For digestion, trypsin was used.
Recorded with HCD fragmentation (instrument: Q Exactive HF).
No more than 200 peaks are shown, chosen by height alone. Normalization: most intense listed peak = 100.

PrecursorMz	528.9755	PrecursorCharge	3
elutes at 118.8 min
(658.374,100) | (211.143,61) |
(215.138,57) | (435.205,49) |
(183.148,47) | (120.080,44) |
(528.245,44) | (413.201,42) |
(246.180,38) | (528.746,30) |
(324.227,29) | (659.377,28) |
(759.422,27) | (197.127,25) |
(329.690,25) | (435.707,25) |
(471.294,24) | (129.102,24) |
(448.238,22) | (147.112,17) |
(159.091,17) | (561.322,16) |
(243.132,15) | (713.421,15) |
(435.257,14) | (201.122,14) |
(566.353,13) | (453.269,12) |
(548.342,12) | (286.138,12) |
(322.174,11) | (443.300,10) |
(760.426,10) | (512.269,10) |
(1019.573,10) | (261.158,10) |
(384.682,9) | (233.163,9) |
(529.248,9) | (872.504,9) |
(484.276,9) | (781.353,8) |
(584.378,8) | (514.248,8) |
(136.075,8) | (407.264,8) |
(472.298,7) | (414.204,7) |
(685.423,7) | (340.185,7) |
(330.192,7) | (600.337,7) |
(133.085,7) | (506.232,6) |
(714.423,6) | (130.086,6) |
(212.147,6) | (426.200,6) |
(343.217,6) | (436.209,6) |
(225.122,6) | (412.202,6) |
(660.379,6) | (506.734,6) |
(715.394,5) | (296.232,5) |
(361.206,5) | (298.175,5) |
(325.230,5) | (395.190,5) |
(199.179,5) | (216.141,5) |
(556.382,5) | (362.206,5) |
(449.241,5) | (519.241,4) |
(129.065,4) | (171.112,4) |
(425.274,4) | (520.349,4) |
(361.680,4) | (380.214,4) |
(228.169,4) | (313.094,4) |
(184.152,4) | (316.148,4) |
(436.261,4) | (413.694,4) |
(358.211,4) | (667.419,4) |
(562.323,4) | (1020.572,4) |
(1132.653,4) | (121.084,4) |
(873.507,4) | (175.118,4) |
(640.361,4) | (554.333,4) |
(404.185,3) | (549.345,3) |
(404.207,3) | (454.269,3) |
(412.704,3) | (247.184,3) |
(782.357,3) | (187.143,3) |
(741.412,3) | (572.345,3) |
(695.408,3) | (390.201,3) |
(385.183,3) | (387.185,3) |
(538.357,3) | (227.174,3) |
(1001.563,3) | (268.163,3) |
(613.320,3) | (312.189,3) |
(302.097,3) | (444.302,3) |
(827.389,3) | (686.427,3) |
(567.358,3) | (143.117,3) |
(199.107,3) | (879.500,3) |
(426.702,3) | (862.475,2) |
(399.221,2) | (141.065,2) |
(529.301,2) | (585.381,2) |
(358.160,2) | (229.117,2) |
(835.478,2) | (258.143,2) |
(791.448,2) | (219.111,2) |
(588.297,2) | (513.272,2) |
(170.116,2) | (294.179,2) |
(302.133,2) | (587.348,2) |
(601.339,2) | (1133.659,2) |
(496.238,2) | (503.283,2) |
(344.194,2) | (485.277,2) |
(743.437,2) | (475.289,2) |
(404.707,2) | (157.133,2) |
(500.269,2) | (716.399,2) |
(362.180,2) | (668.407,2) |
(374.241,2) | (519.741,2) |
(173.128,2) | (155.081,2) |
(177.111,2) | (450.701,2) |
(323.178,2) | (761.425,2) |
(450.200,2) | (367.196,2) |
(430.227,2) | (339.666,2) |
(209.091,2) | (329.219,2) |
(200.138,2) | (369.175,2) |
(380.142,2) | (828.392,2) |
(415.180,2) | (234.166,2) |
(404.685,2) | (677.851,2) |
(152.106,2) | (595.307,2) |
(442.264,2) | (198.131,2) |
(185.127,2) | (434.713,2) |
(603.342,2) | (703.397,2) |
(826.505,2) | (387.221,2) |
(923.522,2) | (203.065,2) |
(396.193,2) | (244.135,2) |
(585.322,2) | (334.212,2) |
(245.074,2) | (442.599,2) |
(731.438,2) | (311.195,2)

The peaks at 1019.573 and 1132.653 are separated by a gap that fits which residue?
For a gap of 113.080, the match is leucine or isoleucine (L/I), with residue mass 113.084.

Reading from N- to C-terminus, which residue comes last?
Lysine, written K.

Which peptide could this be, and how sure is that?
ELPLIFITPLSDVK (99%)

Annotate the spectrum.
147.112 = y1, 246.180 = y2, 361.206 = y3, 448.238 = y4, 561.322 = y5, 658.374 = y6, 329.690 = y6++, 759.422 = y7, 380.214 = y7++, 872.504 = y8, 1019.573 = y9, 1132.653 = y10, 243.132 = b2, 340.185 = b3, 453.269 = b4, 566.353 = b5, 713.421 = b6, 826.505 = b7, 129.102 = y1-H2O, 130.086 = y1-NH3, 228.169 = y2-H2O, 430.227 = y4-H2O, 640.361 = y6-H2O, 741.412 = y7-H2O, 1001.563 = y9-H2O, 225.122 = b2-H2O, 322.174 = b3-H2O, 435.257 = b4-H2O, 548.342 = b5-H2O, 695.408 = b6-H2O, 215.138 = a2, 312.189 = a3, 425.274 = a4, 538.357 = a5, 685.423 = a6, 171.112 = internal-TP-CO, 173.128 = internal-LS-CO, 183.148 = internal-LP-CO, 199.107 = internal-TP, 199.179 = internal-LI-CO, 201.122 = internal-LS, 203.065 = internal-SD, 211.143 = internal-LP, 227.174 = internal-LI, 233.163 = internal-IF-CO, 261.158 = internal-IF, 298.175 = internal-PLS, 302.133 = internal-SDV, 316.148 = internal-LSD, 324.227 = internal-LPL, 344.194 = internal-FIT-H2O, 362.206 = internal-FIT, 374.241 = internal-LIF, 399.221 = internal-TPLS, 413.201 = internal-PLSD, 471.294 = internal-PLIF, 475.289 = internal-IFIT, 512.269 = internal-PLSDV, 584.378 = internal-PLIFI, 120.080 = immonium F, 121.084 = immonium F isotope, 184.152 = internal-LP-CO isotope, 212.147 = internal-LP isotope, 216.141 = a2 isotope, 234.166 = internal-IF-CO isotope, 244.135 = b2 isotope, 247.184 = y2 isotope, 323.178 = b3-H2O isotope, 325.230 = internal-LPL isotope, 330.192 = y6++ isotope, 414.204 = internal-PLSD isotope, 436.261 = b4-H2O isotope, 449.241 = y4 isotope, 454.269 = b4 isotope, 472.298 = internal-PLIF isotope, 513.272 = internal-PLSDV isotope, 549.345 = b5-H2O isotope, 562.323 = y5 isotope, 567.358 = b5 isotope, 585.381 = internal-PLIFI isotope, 659.377 = y6 isotope, 660.379 = y6 2nd isotope, 686.427 = a6 isotope, 714.423 = b6 isotope, 760.426 = y7 isotope, 761.425 = y7 2nd isotope, 873.507 = y8 isotope, 1020.572 = y9 isotope, 1133.659 = y10 isotope